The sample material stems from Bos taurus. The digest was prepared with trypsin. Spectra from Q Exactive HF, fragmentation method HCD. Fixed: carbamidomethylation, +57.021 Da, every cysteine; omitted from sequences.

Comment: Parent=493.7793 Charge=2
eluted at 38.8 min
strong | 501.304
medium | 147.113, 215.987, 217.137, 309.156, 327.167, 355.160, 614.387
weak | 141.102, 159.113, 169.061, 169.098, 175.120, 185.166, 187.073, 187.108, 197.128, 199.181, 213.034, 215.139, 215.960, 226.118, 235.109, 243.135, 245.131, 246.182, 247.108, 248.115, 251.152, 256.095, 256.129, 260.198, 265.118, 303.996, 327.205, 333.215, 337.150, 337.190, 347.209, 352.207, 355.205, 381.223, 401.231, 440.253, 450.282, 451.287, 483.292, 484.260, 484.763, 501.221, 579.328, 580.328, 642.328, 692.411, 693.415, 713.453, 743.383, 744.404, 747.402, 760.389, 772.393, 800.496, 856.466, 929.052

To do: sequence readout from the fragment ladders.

Precursor m/z = 493.7793, charge = 2+, neutral mass = 985.544 Da.

y series read C-terminus first; origin at water plus a proton (19.018):
y1 147.113: +128.095 = K
y2 246.182: +99.069 = V
y3 333.215: +87.033 = S
y5 501.304: +168.089 = a gap that may be A + P (this step gives no order)
y6 614.387: +113.083 = L/I
y7 713.453: +99.066 = V
y8 800.496: +87.043 = S
Last y ion to MH+: 186.06 = a gap that may be A + D, or E + G (this step gives no order)

What the steps support is [186.06 Da]SVL[168.089 Da]SVK; they leave the rest open. L stands for leucine or isoleucine, which have the same mass.

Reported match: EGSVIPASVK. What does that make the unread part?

- EG: calculated 186.064, observed 186.06
- PA: calculated 168.090, observed 168.089
Total: 985.544 Da calculated, 985.544 Da from the precursor.

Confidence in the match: 99%
Fragment matches: y1 = 147.11, y2 = 246.18, y3 = 333.22, y5 = 501.30, y5^2 = 251.15, y6 = 614.39, y7 = 713.45, y8 = 800.50, b2 = 187.07, y5-18 = 483.29, b2-18 = 169.06, b3-18 = 256.10, b4-18 = 355.16, int(PAS) = 256.13